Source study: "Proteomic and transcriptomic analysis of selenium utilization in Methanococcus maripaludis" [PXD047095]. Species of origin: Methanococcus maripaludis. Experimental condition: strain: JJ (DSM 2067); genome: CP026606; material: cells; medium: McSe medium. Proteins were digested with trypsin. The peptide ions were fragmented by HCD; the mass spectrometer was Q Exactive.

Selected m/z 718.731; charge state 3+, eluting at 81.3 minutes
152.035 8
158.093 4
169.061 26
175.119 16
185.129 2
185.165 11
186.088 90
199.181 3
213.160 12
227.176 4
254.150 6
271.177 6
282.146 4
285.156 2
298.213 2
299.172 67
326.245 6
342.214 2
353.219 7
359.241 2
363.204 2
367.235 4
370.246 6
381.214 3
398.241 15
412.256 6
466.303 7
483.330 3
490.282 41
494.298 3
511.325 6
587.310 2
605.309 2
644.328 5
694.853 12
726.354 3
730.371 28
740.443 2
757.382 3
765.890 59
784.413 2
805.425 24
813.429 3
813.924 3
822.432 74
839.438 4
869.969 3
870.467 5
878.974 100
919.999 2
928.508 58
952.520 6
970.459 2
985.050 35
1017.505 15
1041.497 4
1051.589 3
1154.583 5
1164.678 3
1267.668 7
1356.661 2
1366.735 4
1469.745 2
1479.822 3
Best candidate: GQLVILAATNRPDSIDMALR
Estimated confidence: 99%
Modified residues: none | Molecular formula: C92H160N28O29S | Theoretical neutral mass: 2153.1627 Da | Explained intensity: 89% | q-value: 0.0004 | Neutral mass: 2153.171 Da | Stretches of unproven order: G1-Q2, P12-D13, S14-I15, A18-L19
Peak identities: 158.093 a2 | 169.061 b2-NH3 | 175.119 y1 | 185.129 internal LA | 185.165 internal LV-CO | 186.088 b2 | 199.181 internal IL-CO | 213.160 internal LV | 227.176 internal IL | 271.177 a3 | 282.146 b3-NH3 | 298.213 internal ILA | 299.172 b3 | 326.245 internal LVI | 342.214 y3-NH3 | 359.241 y3 | 370.246 a4 | 381.214 b4-NH3 | 398.241 b4 | 483.330 a5 | 490.282 y4 | 494.298 b5-NH3 | 511.325 b5 | 587.310 y10²⁺ | 605.309 y5 | 644.328 y11²⁺ | 694.853 y12²⁺ | 730.371 y13²⁺ | 757.382 y14-NH3²⁺ | 765.890 y14²⁺ | 805.425 y7 | 813.429 y15-H2O²⁺ | 813.924 y15-NH3²⁺ | 822.432 y15²⁺ | 869.969 y16-H2O²⁺ | 870.467 y16-NH3²⁺ | 878.974 y16²⁺ | 919.999 y17-NH3²⁺ | 928.508 y17²⁺ | 985.050 y18²⁺ | 1017.505 y9